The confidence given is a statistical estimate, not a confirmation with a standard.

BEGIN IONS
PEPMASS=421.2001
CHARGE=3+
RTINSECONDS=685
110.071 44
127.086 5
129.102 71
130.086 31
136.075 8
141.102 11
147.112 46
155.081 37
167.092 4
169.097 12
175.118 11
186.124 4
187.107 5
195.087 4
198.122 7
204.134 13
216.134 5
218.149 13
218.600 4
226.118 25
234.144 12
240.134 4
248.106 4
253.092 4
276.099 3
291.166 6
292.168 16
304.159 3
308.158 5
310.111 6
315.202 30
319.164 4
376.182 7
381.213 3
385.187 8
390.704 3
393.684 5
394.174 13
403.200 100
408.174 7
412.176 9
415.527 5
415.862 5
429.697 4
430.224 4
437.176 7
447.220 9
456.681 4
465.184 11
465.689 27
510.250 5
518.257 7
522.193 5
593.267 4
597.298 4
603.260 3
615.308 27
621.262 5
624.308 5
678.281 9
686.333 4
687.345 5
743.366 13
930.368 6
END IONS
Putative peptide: QDTHGVGHDPAK (99%)
Chemical formula: C52H80N18O19
Error: -4.9 ppm
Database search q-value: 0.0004
Protein match: G patch domain-containing protein 4 (GPATCH4, Q5T3I0)
Taxon: Homo sapiens
Annotated peaks: 110.071 is immonium H | 129.102 is y1-H2O | 130.086 is y1-NH3 | 147.112 is y1 | 218.149 is y2 | 310.111 is GHD internal | 315.202 is y3 | 390.704 is y8 2+ | 408.174 is b8-NH3 2+ | 415.527 is p-NH3 3+ | 415.862 is p-NH3 3+ 13C | 430.224 is y4 | 465.689 is b9-NH3 2+ | 522.193 is b5-NH3 | 621.262 is b6-NH3 | 624.308 is y6 | 678.281 is b7-NH3 | 930.368 is b9-NH3

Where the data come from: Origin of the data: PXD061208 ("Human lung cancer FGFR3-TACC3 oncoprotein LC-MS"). The origin of the sample is Homo sapiens. The study looks for interaction partners that may mediate oncogenesis driven by the FGFR3-TACC3 fusion in lung cancer. FLAG immunoprecipitates from A549 cells expressing FGFR3 or one of two FGFR3-TACC3 fusion variants (FTS, FTL) were analysed by label-free quantitative proteomics. Sample details: strain: A549; material: cell lysate immunoprecipitate; genotype: FGFR3 overexpression; extract: anti-FLAG immunoprecipitation. The protease here was trypsin. MS2 spectra: HCD, acquired on Orbitrap Exploris 480.